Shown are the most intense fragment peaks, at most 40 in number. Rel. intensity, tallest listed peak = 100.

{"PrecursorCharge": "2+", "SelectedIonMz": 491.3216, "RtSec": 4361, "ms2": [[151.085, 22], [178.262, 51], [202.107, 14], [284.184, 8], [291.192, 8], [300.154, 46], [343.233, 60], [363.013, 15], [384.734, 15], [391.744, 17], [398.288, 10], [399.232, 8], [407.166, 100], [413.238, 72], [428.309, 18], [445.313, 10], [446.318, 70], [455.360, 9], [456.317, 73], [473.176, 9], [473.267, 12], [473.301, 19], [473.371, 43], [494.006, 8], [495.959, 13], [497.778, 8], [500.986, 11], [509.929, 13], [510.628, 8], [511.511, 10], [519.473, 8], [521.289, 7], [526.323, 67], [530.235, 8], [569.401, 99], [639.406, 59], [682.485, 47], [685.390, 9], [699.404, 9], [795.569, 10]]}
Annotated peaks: 300.154 = b3, 343.233 = y3, 398.288 = y7^2, 413.238 = b4, 456.317 = y4, 526.323 = b5, 569.401 = y5, 639.406 = b6, 682.485 = y6, 795.569 = y7
Top hit: DALLIIPKV
Confidence: 0.99
Runners-up: nothing close
Elemental formula: C47H84N10O12
Precursor mass error: +1.7 ppm
Bond coverage: 5 of 8
Observed mass: 980.629 Da

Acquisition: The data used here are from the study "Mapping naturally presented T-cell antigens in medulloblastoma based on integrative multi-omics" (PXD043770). Organism of origin: Homo sapiens. Recorded for this sample: material: brain tumor tissue; clinical group: medulloblastoma; extract: HLA class I immunoprecipitation (W6/32). No protease step here; the peptides were measured undigested. Note that the data were acquired on Orbitrap Fusion Lumos with CID fragmentation.